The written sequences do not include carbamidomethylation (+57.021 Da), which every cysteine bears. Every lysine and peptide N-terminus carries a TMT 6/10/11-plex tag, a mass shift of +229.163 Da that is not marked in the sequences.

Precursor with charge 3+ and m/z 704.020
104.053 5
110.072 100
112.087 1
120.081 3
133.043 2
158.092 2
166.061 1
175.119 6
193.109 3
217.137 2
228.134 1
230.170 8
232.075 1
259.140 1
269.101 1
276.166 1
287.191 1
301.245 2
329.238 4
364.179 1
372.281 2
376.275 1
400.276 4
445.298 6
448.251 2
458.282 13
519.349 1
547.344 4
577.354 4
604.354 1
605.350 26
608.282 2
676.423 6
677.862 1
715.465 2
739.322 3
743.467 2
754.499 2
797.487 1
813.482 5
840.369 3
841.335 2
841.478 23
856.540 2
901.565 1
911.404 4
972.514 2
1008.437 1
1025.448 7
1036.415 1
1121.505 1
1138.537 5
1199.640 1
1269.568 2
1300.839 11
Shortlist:
1. VEFVHMLNATMCATTR (99%)
Modified residues: only the fixed ones; Chemical formula: C87[13C]4H149N24[15N]O26S3; Monoisotopic mass: 2109.0372 Da; Protein: Serine--tRNA ligase, cytoplasmic (SARS1, P49591); Location: 420-435
Ions assigned: 104.053 (immonium M), 110.072 (immonium H), 112.087 (immonium R-NH3), 120.081 (immonium F), 133.043 (immonium C(cam)), 158.092 (y1-NH3), 175.119 (y1), 228.134 (internal LN), 230.170 (whole tag), 232.075 (internal CA), 259.140 (y2-NH3), 276.166 (y2), 301.245 (a1), 329.238 (b1), 448.251 (y4), 458.282 (b2), 577.354 (a3), 605.350 (b3), 608.282 (y5), 677.862 (b10-NH3 2+), 739.322 (y6), 813.482 (a5), 840.369 (y7), 841.478 (b5), 911.404 (y8), 972.514 (b6), 1025.448 (y9), 1121.505 (y10-NH3), 1138.537 (y10), 1199.640 (b8), 1269.568 (y11)

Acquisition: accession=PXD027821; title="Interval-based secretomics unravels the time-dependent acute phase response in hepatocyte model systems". The origin of the sample is Homo sapiens. Experimental condition: material: secretome (cell culture supernatant). Cleavage enzyme: trypsin. Analysis was carried out on Q Exactive.